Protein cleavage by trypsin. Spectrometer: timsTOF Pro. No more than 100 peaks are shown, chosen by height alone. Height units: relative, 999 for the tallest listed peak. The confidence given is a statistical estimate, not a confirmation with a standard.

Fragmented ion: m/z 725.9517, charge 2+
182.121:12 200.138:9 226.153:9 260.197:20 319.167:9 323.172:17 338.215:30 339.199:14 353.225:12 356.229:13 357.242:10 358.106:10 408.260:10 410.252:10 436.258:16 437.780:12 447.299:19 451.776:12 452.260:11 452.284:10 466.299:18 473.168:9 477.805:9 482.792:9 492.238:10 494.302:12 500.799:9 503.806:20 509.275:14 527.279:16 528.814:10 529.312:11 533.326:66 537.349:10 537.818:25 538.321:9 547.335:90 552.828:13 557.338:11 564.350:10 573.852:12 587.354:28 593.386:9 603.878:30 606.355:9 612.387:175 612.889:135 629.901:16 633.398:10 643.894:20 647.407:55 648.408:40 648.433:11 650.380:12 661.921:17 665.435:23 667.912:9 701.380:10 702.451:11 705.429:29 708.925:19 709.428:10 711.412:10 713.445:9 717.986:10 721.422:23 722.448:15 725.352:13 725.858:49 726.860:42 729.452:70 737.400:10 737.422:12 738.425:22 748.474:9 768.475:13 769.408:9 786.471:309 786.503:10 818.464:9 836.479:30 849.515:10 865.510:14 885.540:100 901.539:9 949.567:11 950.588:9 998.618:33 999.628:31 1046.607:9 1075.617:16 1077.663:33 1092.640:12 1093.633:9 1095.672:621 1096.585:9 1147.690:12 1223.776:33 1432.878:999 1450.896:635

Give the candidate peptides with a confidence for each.
  QVKPLVGPVSSVLK	0.99

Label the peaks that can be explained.
- 1450.896: prec
- 1095.672: y(11)
- 786.471: y(8)
- 612.387: y(12)^2
- 612.889: y(12)^2+i
- 885.540: y(9)
- 729.452: y(7)
- 533.326: y(5)
- 998.618: y(10)
- 1223.776: y(12)
- 1077.663: y(11)-18
- 999.628: y(10)+i
- 603.878: y(12)-17^2
- 338.215: b(3)-18
- 705.429: b(7)-17
- 587.354: b(12)-18^2
- 537.818: b(11)-18^2
- 665.435: b(6)
- 643.894: b(13)-18^2
- 260.197: y(2)
- 661.921: y(13)^2
- 436.258: b(4)-17
- 1075.617: b(11)-17
- 722.448: b(7)
- 339.199: b(3)-17
- 356.229: b(3)
- 494.302: b(10)-18^2
- 1092.640: b(11)
- 410.252: b(8)^2
- 538.321: b(11)-18^2+i
- 226.153: int KP
- 200.138: a(2)
- 901.539: b(9)-17

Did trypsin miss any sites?
Missed cleavages: none.